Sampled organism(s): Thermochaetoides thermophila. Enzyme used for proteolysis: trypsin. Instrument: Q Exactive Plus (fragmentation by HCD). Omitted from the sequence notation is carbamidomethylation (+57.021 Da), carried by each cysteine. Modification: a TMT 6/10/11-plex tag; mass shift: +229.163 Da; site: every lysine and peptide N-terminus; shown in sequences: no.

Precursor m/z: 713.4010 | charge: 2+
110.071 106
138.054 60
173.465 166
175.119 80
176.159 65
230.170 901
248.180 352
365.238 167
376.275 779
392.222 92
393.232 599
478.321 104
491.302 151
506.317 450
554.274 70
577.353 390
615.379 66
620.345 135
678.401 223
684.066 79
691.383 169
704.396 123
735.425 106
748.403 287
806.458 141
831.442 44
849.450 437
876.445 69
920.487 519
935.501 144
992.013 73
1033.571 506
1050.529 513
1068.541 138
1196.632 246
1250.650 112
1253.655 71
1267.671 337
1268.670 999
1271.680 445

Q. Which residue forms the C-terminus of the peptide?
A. The residue is lysine (K).

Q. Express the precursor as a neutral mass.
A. With 1.00728 as the proton mass, (m/z − 1.00728) × 2 = 1424.787 Da.

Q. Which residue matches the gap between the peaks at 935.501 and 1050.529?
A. The spacing of 115.028 matches aspartate (D), whose residue mass is 115.027.

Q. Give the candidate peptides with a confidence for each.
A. YLATGAEDK
How sure: very high

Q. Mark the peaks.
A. 376.275 y1, 491.302 y2, 620.345 y3, 691.383 y4, 748.403 y5, 849.450 y6, 920.487 y7, 1033.571 y8, 393.232 b1, 506.317 b2, 577.353 b3, 678.401 b4, 735.425 b5, 806.458 b6, 935.501 b7, 1050.529 b8, 831.442 y6-H2O, 365.238 a1, 478.321 a2, 704.396 precursor-H2O(2+), 230.170 cleaved tag

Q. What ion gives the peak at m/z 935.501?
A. The m/z 935.501 peak is b7, meaning the first 7 residues (YLATGAE), charge 1+.